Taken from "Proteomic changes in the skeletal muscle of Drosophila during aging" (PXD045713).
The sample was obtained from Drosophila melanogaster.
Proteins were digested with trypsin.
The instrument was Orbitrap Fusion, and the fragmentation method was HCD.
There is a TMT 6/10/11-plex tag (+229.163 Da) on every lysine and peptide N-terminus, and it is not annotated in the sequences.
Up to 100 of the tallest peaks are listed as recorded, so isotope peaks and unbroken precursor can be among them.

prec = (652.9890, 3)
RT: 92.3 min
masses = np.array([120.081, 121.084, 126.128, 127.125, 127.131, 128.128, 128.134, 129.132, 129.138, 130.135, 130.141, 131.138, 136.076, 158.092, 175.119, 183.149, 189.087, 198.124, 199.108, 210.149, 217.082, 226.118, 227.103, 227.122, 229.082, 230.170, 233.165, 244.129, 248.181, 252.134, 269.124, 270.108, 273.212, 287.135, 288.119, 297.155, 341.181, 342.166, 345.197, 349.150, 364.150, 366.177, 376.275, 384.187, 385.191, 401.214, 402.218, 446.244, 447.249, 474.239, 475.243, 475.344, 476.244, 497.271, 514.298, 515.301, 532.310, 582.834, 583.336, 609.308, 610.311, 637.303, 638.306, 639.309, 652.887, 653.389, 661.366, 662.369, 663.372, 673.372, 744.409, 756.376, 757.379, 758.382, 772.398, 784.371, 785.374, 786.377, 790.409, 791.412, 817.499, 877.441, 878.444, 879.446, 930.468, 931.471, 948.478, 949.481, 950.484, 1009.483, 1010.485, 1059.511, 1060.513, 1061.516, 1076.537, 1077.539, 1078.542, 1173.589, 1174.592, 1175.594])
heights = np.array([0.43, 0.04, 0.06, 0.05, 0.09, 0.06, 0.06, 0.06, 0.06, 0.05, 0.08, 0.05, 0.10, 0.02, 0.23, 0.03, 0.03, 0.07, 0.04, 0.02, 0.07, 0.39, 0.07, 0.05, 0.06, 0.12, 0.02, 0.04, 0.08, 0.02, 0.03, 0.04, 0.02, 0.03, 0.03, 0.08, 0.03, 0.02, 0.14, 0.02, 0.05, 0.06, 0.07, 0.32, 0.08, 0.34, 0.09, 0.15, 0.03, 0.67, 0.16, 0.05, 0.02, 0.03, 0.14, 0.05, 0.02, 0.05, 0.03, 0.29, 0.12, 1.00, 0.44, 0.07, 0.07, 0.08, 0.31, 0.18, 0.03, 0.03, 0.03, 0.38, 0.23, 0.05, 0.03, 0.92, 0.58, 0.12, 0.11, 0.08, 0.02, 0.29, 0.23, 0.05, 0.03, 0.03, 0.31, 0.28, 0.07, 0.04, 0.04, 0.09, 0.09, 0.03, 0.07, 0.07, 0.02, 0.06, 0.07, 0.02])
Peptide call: DEYFPQASEFLPER
Certainty: near certain, 99%
Molecular formula: C87[13C]4H130N19[15N]O28; Theoretical neutral mass: 1955.9468 Da; Precursor mass error: -0.8 ppm; Explained intensity: 93%; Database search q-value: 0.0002; Protein match: Probable cytochrome P450 12a4, mitochondrial (Cyp12a4, Q9VE00); Protein positions: 434-447; Protein's organism: Drosophila melanogaster; Neutral mass: 1955.945 Da; Order not shown by the fragments: P12-E13
Explained peaks:
ion	m/z
immonium F	120.081
immonium F isotope	121.084
tag reporter	126.128
tag reporter	127.125
tag reporter	127.131
tag reporter	128.128
tag reporter	128.134
tag reporter	129.132
tag reporter	129.138
tag reporter	130.135
tag reporter	130.141
tag reporter	131.138
immonium Y	136.076
y1-NH3	158.092
y1	175.119
internal SE-CO	189.087
internal PQ-CO	198.124
internal PE-CO	199.108
internal SE	217.082
internal PQ	226.118
internal PE	227.103
internal PQ isotope	227.122
tag ion	230.170
internal ASE-H2O	270.108
y2-NH3	287.135
internal ASE	288.119
internal PQA	297.155
b1	345.197
internal SEF	364.150
y3-NH3	384.187
y3-NH3 isotope	385.191
y3	401.214
y3 isotope	402.218
a2	446.244
a2 isotope	447.249
b2	474.239
b2 isotope	475.243
b2 2nd isotope	476.244
y4-NH3	497.271
y4	514.298
y4 isotope	515.301
a3	609.308
a3 isotope	610.311
b3	637.303
b3 isotope	638.306
b3 2nd isotope	639.309
y5	661.366
y5 isotope	662.369
y5 2nd isotope	663.372
a4	756.376
a4 isotope	757.379
a4 2nd isotope	758.382
y6-H2O	772.398
b4	784.371
b4 isotope	785.374
b4 2nd isotope	786.377
y6	790.409
y6 isotope	791.412
y7	877.441
y7 isotope	878.444
y7 2nd isotope	879.446
y8-H2O	930.468
y8-H2O isotope	931.471
y8	948.478
y8 isotope	949.481
y8 2nd isotope	950.484
b6	1009.483
b6 isotope	1010.485
y9-NH3	1059.511
y9-NH3 isotope	1060.513
y9-NH3 2nd isotope	1061.516
y9	1076.537
y9 isotope	1077.539
y9 2nd isotope	1078.542
y10	1173.589
y10 isotope	1174.592
y10 2nd isotope	1175.594